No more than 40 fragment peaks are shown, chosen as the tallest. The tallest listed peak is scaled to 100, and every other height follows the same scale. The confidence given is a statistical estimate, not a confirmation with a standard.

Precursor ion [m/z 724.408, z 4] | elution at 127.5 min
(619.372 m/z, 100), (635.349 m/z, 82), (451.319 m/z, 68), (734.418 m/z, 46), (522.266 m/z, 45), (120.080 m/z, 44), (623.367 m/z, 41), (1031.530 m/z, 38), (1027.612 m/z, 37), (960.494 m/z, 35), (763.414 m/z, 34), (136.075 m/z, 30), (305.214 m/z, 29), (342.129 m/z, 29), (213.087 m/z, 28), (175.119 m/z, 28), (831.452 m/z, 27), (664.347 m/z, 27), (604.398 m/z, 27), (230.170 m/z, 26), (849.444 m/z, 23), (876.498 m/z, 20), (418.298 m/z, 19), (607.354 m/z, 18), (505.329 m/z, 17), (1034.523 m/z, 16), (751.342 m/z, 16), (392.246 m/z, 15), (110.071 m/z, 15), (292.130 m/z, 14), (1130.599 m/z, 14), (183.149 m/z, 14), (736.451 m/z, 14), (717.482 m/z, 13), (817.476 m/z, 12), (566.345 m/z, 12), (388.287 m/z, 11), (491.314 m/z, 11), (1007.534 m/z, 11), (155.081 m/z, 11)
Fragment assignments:
y1 +K(+304.21)	451.319
y2 +D	566.345
y3 +G	623.367
y4 +I	736.451
b1 +(+304.21)-S	392.246
b2 +I	505.329
b3 +N	619.372
b5 +PD	831.452
b6 +E	960.494
b7 +A	1031.530
b8 +V	1130.599
internal AYG	292.130
internal PDE	342.129
immonium Y	136.075
cleaved tag	305.214
Top hit: (+304.21)-SINPDEAVAYGAAVQAAILIGDK(+304.21) (0.99)
Chemical formula: C117[13C]14H214N28[15N]4O40; Share of listed intensity explained: 43%; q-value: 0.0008; Observed mass: 2893.603 Da
Probable second peptide in the scan: (+304.21)-TEEVLVGLPLSSIIEIR, charge 3, m/z 724.77; its peaks: y1 175.119, b3 664.347, b4 763.414, y7 817.476, b5 876.498, y9 1027.612

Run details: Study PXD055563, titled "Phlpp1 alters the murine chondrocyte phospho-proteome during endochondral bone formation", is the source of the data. This sample is of Mus musculus origin. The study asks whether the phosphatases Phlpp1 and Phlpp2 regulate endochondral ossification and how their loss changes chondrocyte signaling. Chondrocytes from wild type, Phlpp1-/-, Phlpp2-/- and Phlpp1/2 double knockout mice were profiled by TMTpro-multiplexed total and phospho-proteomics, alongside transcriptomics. Sample conditions: material: chondrocytes; extract: total protein (unenriched); fraction: 09. Digestion: trypsin. Acquisition was done on Orbitrap Fusion Lumos.